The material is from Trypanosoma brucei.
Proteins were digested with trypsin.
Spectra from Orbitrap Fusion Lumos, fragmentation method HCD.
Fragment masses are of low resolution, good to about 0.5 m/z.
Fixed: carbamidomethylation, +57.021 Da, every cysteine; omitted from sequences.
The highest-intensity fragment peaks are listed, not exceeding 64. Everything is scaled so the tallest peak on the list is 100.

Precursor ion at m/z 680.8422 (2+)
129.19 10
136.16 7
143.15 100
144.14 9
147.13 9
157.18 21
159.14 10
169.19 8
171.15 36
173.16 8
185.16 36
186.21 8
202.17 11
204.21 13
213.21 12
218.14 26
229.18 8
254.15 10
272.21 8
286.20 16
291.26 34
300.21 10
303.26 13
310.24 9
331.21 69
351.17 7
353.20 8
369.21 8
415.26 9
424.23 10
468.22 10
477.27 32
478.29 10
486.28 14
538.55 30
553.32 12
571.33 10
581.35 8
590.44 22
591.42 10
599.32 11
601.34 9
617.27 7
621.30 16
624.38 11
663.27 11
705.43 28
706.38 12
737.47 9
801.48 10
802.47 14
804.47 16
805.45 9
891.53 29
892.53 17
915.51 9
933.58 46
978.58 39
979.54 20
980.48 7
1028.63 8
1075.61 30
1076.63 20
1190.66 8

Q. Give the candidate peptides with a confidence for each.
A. GIDPSSVDLWSGK, probability 0.99

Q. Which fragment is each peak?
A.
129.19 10 y1-18
136.16 7 unknown
143.15 100 a2
144.14 9 unknown
147.13 9 y1
157.18 21 unknown
159.14 10 imm(W)
169.19 8 unknown
171.15 36 b2
173.16 8 unknown
185.16 36 unknown
186.21 8 unknown
202.17 11 unknown
204.21 13 y2
213.21 12 unknown
218.14 26 unknown
229.18 8 unknown
254.15 10 unknown
272.21 8 unknown
286.20 16 b3
291.26 34 y3
300.21 10 unknown
303.26 13 unknown
310.24 9 unknown
331.21 69 unknown
351.17 7 unknown
353.20 8 y6^2+
369.21 8 unknown
415.26 9 unknown
424.23 10 unknown
468.22 10 unknown
477.27 32 y4
478.29 10 y4 iso1
486.28 14 unknown
538.55 30 y10^2+
553.32 12 unknown
571.33 10 unknown
581.35 8 unknown
590.44 22 y5
591.42 10 y5 iso1
599.32 11 unknown
601.34 9 unknown
617.27 7 unknown
621.30 16 unknown
624.38 11 unknown
663.27 11 unknown
705.43 28 y6
706.38 12 y6 iso1
737.47 9 unknown
801.48 10 unknown
802.47 14 unknown
804.47 16 y7
805.45 9 y7 iso1
891.53 29 y8
892.53 17 y8 iso1
915.51 9 unknown
933.58 46 unknown
978.58 39 y9
979.54 20 y9 iso1
980.48 7 unknown
1028.63 8 unknown
1075.61 30 y10
1076.63 20 y10 iso1
1190.66 8 y11

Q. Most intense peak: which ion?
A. For m/z 143.15, the assignment is a2: the first 2 residues (GI), charge 1+, minus CO.

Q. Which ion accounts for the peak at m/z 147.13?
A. Identity of m/z 147.13: y1 - the last residue (K), charge 1+.